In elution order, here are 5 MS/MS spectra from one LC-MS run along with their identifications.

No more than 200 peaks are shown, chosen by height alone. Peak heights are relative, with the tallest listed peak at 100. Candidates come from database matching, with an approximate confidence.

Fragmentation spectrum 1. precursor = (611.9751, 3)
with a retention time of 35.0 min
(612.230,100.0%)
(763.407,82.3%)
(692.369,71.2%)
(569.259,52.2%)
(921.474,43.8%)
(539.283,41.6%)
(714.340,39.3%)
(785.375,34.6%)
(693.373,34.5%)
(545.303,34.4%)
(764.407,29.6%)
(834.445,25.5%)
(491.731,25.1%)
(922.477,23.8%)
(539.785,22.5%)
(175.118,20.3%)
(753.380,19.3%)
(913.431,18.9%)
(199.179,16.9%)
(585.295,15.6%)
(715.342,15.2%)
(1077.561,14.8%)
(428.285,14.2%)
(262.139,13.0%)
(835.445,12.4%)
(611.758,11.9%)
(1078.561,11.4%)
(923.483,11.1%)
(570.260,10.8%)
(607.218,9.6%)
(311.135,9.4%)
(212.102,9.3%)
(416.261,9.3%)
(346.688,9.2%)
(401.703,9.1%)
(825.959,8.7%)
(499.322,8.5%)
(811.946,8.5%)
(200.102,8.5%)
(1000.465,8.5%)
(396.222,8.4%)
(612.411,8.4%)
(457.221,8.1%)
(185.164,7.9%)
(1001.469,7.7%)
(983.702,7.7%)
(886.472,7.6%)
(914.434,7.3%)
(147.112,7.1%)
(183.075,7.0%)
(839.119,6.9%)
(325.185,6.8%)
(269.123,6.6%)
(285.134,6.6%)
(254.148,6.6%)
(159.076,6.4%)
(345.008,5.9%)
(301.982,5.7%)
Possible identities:
#1 ADRELEAQSAAFEQLR [confident]
Modified residues: none
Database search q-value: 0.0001
Protein match: Conserved transmembrane protein (MSMEI_4373, I7G5A6)
Protein's organism: Mycolicibacterium smegmatis
Annotation:
* 175.12 = y1
* 416.26 = y3
* 545.30 = y4
* 692.37 = y5
* 346.69 = y5^2+
* 763.41 = y6
* 834.45 = y7
* 921.47 = y8
* 585.30 = b5
* 714.34 = b6
* 785.38 = b7
* 913.43 = b8
* 457.22 = b8^2+
* 1000.47 = b9
* 491.73 = b9-18^2+
* 159.08 = a2
* 200.10 = int(AQ)
* 693.37 = y5 isotope
* 715.34 = b6 isotope
* 764.41 = y6 isotope
* 835.45 = y7 isotope
* 914.43 = b8 isotope
* 922.48 = y8 isotope
* 923.48 = y8 2nd isotope
* 1001.47 = b9 isotope

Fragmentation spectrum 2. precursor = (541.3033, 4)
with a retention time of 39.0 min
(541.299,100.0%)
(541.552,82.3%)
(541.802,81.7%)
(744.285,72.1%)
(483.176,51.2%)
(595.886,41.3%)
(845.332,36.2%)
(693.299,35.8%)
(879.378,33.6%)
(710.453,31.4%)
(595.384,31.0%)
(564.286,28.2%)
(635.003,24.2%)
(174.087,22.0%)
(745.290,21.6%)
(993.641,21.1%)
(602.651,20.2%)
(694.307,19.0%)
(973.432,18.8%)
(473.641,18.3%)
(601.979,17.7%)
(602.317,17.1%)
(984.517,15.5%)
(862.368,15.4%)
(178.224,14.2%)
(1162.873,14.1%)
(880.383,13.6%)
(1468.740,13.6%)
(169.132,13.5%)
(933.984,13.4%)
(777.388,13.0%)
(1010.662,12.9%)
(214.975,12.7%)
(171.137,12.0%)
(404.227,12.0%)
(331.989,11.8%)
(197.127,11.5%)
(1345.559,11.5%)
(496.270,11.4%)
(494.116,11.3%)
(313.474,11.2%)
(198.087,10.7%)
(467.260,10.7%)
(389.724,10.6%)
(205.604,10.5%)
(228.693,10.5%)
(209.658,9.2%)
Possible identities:
#1 RGNADDDTKPVGLLTHIVLK [probable]
Modified residues: none
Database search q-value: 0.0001
Protein match: Pre-mycofactocin glycosyltransferase (mftF, A0QSC1)
Protein's organism: Mycolicibacterium smegmatis
Annotation:
* 710.45 = y6
* 993.64 = y9
* 595.38 = y11^2+
* 473.64 = y13^3+
* 744.29 = b7
* 845.33 = b8
* 973.43 = b9
* 777.39 = b15^2+
* 564.29 = b16^3+
* 601.98 = b17^3+
* 635.00 = b18^3+
* 541.30 = parent^4+
* 169.13 = int(PV-28)
* 197.13 = int(PV)
* 541.55 = parent^4+ isotope
* 541.80 = parent^4+ 2nd isotope
* 595.89 = y11^2+ isotope
* 602.32 = b17^3+ isotope
* 602.65 = b17^3+ 2nd isotope
* 745.29 = b7 isotope

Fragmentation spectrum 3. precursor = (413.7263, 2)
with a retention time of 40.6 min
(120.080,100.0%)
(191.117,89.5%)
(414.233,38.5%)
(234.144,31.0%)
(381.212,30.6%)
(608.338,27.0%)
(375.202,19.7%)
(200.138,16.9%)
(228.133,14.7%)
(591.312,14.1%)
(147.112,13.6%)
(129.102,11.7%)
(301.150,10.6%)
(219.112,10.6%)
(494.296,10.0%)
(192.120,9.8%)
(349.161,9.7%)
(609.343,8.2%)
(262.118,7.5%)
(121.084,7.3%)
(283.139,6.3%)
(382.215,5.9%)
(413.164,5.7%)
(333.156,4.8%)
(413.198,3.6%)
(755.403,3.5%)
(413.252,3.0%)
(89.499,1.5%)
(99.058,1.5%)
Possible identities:
#1 AFNLFSK [confident]
Modified residues: none
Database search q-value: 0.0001
Protein match: Pyridoxamine 5'-phosphate oxidase family protein (MSMEG_3863, A0QZ16)
Protein's organism: Mycolicibacterium smegmatis
Annotation:
* 147.11 = y1
* 234.14 = y2
* 381.21 = y3
* 494.30 = y4
* 608.34 = y5
* 755.40 = y6
* 219.11 = b2
* 333.16 = b3
* 129.10 = y1-18
* 591.31 = y5-17
* 191.12 = a2
* 200.14 = int(NL-28)
* 228.13 = int(NL)
* 262.12 = int(FN)
* 375.20 = int(FNL)
* 120.08 = imm(F)
* 121.08 = imm(F) isotope
* 192.12 = a2 isotope
* 382.22 = y3 isotope
* 609.34 = y5 isotope

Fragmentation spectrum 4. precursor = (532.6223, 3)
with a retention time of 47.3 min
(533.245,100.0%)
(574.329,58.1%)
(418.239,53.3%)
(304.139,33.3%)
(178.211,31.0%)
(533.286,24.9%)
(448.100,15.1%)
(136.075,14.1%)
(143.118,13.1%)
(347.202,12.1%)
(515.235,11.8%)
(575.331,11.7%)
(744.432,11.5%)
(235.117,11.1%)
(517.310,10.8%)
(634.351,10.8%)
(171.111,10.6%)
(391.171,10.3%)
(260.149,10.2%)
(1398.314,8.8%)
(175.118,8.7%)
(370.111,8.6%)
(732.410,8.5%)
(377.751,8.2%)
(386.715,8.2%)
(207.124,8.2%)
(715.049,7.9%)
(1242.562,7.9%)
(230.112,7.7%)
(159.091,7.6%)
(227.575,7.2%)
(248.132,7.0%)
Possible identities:
#1 VAYVNGFTGLGVAATR [probable]
Modified residues: none
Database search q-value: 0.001
Annotation:
* 175.12 = y1
* 347.20 = y3
* 418.24 = y4
* 517.31 = y5
* 574.33 = y6
* 744.43 = y8
* 171.11 = b2
* 143.12 = a2
* 136.08 = imm(Y)
* 575.33 = y6 isotope

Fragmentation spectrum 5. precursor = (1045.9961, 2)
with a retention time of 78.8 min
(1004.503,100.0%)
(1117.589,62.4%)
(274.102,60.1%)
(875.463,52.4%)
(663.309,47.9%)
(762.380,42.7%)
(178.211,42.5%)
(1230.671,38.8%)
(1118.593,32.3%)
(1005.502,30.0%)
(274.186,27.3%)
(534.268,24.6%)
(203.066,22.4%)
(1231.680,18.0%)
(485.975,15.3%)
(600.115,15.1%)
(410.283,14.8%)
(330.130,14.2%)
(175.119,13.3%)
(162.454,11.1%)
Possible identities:
#1 SDAVDDEELIELVEMEVR [confident]
Modified residues: none
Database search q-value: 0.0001
Protein match: Elongation factor Tu (tuf, A0QS98)
Protein's organism: Mycolicibacterium smegmatis
Annotation:
* 175.12 = y1
* 274.19 = y2
* 534.27 = y4
* 663.31 = y5
* 762.38 = y6
* 875.46 = y7
* 1004.50 = y8
* 1117.59 = y9
* 1230.67 = y10
* 203.07 = b2
* 274.10 = b3
* 330.13 = int(VDD)
* 1005.50 = y8 isotope
* 1118.59 = y9 isotope
* 1231.68 = y10 isotope

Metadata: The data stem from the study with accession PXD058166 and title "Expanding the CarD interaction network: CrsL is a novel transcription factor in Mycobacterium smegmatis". Sample species: Mycolicibacterium smegmatis. Recorded for this sample: material: cells; genotype: ApeB-FLAG; treatment: anhydrotetracycline induction; dose: 10 ng/mL anhydrotetracycline; time: stationary phase (24 h); medium: Middlebrook 7H9 with 0.2% glycerol and 0.05% Tween 80; extract: anti-FLAG immunoprecipitation eluate. Digestion enzyme: trypsin. Tandem mass spectra were obtained on Orbitrap Fusion Lumos by means of HCD fragmentation.